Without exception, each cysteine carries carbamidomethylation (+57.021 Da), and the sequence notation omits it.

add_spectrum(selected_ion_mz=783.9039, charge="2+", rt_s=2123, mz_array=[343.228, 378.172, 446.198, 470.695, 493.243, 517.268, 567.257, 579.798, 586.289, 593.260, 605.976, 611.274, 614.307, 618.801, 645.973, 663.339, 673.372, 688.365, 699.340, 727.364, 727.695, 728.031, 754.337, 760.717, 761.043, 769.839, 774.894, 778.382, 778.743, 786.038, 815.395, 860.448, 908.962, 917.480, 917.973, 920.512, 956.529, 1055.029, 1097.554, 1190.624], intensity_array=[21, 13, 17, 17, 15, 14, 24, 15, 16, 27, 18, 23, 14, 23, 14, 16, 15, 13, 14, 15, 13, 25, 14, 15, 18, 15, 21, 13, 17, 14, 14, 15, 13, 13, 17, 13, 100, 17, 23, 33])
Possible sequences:
#1 GFTAAYPTQSSIPVK 0.60
Observed mass: 1565.793 Da
Assignments:
956.529 → y9
1190.624 → y11
611.274 → b6
343.228 → y3
774.894 → parent-H2O++

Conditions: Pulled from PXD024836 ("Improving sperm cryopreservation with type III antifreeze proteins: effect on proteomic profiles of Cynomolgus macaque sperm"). Conditions of this sample: organism: Macaca fascicularis; material: sperm. Enzyme: trypsin. Source instrument: timsTOF Pro.